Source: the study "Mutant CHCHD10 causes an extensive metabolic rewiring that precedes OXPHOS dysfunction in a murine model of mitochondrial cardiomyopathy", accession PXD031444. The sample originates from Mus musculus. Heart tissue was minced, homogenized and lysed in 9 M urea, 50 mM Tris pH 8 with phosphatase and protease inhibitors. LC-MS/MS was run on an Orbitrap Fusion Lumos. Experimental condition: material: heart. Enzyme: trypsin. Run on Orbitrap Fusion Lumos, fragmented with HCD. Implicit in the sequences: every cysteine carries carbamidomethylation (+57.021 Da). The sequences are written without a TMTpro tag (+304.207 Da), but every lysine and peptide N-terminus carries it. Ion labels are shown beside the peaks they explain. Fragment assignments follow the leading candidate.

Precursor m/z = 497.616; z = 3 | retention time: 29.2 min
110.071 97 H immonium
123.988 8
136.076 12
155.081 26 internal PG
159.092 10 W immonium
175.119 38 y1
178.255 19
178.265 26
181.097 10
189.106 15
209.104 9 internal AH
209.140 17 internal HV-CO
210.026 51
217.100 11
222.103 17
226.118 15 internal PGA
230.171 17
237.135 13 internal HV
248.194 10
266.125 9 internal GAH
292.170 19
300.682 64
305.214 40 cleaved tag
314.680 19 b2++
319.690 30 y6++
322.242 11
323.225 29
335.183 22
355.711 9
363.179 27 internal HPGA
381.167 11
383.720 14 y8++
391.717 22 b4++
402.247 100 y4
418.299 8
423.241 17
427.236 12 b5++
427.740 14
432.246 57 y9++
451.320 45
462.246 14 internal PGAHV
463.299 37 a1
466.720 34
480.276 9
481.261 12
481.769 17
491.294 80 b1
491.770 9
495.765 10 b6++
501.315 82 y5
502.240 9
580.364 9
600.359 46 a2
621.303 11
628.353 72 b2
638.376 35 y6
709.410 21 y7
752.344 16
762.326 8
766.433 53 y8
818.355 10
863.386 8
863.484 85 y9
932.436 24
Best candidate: WHPGAHVGLGR (0.99)
Mods: only the fixed ones; Molecular formula: C62[13C]7H104N20[15N]2O15; Monoisotopic mass: 1489.8227 Da; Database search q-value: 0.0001; Species: Mus musculus; Order not fixed by the main ion series: G8-G10